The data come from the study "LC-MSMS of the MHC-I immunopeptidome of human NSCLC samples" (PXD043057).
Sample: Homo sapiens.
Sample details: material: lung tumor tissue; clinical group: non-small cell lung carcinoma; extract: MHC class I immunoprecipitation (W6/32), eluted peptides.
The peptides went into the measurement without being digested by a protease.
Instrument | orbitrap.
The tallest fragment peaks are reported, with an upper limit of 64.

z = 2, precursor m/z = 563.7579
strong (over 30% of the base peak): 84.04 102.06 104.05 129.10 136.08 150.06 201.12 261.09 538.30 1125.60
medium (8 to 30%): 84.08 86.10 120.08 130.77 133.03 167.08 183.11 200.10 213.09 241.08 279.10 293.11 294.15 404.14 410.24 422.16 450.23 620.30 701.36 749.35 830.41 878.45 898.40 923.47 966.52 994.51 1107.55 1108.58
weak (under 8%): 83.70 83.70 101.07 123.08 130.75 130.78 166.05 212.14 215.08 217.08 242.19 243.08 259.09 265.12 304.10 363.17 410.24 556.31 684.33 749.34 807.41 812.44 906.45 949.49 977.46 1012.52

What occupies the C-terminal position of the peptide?
Methionine, M.

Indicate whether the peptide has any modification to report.
No, none to report.

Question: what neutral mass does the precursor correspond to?
1125.501 Da, the result of (m/z minus 1.00728) times 2.

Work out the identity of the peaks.
150.06 [y1 +M]; 279.10 [y2 +E]; 898.40 [y7]; 556.31 [b5]; 977.46 [b8 +YEE]; 261.09 [y2-H2O]; 410.24 [b4-H2O]; 538.30 [b5-H2O]; 701.36 [b6-H2O]; 830.41 [b7-H2O]; 102.06 [a1]; 201.12 [a2]; 200.10 [int(AQ)]; 241.08 [int(EE-H2O)]; 259.09 [int(EE)]; 265.12 [int(YE-CO)]; 293.11 [int(YE)]; 363.17 [int(AQY)]; 404.14 [int(YEE-H2O)]; 422.16 [int(YEE)]; 84.04 [Imm-E-H2O]; 84.08 [Imm-K-NH3]; 101.07 [Imm-Q]; 104.05 [Imm-M]; 136.08 [Imm-Y]

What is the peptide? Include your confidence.
EVKAQYEEM (prob. 0.99)

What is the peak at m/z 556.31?
m/z 556.31: b5, the first 5 residues (EVKAQ), charge 1+.

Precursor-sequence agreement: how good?
Against the calculated m/z of 563.7579, the error is 0.0 ppm.

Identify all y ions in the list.
y1, y2 and y7.